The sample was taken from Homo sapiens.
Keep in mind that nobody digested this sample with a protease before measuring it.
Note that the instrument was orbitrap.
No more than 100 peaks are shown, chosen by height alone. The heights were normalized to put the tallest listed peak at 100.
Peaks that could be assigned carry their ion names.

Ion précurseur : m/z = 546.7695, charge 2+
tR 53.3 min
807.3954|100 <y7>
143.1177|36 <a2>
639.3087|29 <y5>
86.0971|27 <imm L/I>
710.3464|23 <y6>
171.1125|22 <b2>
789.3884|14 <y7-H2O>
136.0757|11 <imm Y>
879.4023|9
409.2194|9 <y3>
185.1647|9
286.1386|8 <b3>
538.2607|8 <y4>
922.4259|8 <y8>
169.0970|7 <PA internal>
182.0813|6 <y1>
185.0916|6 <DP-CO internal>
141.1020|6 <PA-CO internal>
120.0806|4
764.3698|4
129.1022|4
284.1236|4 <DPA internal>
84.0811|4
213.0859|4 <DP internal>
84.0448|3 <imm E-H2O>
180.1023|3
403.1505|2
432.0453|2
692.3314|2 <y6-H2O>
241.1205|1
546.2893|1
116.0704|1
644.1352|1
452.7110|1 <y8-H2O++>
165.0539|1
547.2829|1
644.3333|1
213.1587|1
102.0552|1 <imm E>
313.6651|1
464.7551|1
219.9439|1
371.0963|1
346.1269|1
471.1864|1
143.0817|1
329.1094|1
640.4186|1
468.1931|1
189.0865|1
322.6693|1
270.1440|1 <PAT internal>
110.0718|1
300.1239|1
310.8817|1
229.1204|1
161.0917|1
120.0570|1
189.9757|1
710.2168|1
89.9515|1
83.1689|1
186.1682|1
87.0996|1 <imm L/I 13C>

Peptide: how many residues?
Number of residues: 10.

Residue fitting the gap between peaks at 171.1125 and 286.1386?
Observed 115.0261, residue mass 115.0269, matched to aspartate (D).

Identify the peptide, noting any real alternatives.
  GLDPATEARY (confidence 99%)

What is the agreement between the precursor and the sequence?
Theoretical m/z = 546.7696, thus error = -0.3 ppm.

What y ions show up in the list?
y1, y3, y4, y5, y6, y7 and y8.

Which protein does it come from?
Cyclin-K (CCNK, O75909), residues 40 to 49.

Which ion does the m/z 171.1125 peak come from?
m/z 171.1125 is labelled b2, which refers to the first 2 residues (GL), charge 1+.